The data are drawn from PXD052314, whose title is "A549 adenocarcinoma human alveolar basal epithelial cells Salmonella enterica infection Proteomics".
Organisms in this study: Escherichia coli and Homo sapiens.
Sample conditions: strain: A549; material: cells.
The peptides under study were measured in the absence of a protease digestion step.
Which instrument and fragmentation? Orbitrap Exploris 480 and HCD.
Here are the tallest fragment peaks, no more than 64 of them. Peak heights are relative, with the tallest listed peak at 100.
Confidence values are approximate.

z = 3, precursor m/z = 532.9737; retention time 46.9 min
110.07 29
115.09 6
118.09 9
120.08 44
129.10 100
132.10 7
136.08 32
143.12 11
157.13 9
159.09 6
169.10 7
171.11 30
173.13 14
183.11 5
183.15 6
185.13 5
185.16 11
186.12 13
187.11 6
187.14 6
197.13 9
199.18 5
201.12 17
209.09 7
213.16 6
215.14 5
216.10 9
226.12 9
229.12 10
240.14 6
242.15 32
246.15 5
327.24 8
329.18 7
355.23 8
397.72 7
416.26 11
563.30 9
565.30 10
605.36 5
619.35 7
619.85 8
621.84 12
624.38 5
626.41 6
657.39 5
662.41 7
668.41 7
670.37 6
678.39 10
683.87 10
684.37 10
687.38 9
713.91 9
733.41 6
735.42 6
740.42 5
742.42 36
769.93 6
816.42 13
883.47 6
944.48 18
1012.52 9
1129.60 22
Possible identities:
* IGALIGKQEGRNIEV | 0.99
Modifications: none
Calculated monoisotopic mass: 1595.8995 Da
Precursor error: -0.1 ppm
Bonds covered: 10 of 14
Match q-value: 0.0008
Precursor neutral mass: 1595.899 Da
Order taken from the database: G6-K7, G10-N12, I13-E14
Assignments: y1 118.09 | y6 687.38 | y7 816.42 | y8 944.48 | y10 1129.60 | y10^2 565.30 | y11^2 621.84 | y12^2 678.39 | y13^2 713.91 | y14^2 742.42 | b2 171.11 | b3 242.15 | b4 355.23 | b12^2 619.35 | b14^2 740.42 | y2-H2O 229.12 | y14-H2O^2 733.41 | a2 143.12 | a4 327.24 | b12^2 13C 619.85